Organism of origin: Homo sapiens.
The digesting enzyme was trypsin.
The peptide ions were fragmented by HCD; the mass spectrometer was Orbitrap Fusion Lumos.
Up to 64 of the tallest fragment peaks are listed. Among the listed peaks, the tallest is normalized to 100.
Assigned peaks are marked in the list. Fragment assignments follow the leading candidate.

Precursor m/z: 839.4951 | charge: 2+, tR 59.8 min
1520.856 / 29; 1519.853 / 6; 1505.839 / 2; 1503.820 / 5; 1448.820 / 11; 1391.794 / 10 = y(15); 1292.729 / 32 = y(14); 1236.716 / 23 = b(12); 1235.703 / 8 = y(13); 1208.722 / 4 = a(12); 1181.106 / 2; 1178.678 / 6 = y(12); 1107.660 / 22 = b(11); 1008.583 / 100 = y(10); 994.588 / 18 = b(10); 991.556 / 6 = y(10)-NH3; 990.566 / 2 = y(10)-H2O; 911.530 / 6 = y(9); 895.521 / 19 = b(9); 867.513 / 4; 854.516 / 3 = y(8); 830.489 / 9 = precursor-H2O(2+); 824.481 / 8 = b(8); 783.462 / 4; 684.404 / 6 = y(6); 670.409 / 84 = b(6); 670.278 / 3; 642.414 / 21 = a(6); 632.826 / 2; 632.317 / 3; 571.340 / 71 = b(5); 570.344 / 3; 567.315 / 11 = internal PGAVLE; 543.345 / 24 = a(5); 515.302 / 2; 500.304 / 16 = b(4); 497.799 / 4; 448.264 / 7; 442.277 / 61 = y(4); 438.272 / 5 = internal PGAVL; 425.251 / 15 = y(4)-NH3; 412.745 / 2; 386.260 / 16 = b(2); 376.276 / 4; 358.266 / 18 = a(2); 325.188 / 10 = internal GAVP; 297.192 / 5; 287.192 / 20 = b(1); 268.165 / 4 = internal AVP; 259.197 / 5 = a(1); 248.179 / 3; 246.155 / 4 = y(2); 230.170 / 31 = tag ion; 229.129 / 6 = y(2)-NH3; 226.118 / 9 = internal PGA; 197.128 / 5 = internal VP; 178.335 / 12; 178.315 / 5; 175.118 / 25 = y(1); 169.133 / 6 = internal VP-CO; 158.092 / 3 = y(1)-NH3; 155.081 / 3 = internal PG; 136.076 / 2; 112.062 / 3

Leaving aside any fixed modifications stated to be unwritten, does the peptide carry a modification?
Yes - a TMT 6/10/11-plex tag on the N-terminus.

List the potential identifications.
- (+229.16)-GVGGAVPGAVLEPVAR (confidence 0.99)